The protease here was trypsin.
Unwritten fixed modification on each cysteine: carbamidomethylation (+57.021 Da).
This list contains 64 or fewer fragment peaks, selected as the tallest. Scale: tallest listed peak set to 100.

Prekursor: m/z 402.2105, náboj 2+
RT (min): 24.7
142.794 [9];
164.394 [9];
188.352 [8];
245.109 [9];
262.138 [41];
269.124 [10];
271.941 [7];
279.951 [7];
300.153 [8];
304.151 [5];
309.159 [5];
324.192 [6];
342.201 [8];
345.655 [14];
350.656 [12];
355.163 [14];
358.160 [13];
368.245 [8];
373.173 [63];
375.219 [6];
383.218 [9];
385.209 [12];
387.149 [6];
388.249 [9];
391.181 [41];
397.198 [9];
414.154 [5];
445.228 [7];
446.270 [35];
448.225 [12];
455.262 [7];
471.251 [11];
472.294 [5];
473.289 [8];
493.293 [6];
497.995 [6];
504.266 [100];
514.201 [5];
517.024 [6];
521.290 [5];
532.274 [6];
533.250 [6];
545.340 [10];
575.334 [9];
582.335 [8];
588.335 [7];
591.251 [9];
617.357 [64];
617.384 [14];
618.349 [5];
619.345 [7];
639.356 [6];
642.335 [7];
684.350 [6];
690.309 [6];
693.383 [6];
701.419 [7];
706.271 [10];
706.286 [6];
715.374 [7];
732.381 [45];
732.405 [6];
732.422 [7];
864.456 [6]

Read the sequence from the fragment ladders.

The 2+ precursor ion, m/z 402.2105, has neutral mass 802.406 Da.

The y-ion series, read from the C-terminus, with a start of 19.018 (water plus a proton):
y2 262.138: +243.120 = tentatively D + K, or G + W, or R + S, order unknown
y3 391.181: +129.043 = E
y4 504.266: +113.085 = L/I
y5 617.357: +113.091 = L/I
y6 732.381: +115.024 = D
Delta mass, final y ion to intact peptide (MH+): 71.03 = A

Sequence with mass gaps: ADLLE[243.120]. Each L may be isoleucine.

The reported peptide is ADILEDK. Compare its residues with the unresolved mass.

243.120: DK, 243.122 by calculation
The peptide's calculated mass is 802.407 Da.

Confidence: 0.98
Annotation: y2 = 262.14, y3 = 391.18, y4 = 504.27, y5 = 617.36, y6 = 732.38, b3 = 300.15, y2-NH3 = 245.11, y3-H2O = 373.17, internal DIL = 342.20, internal LED = 358.16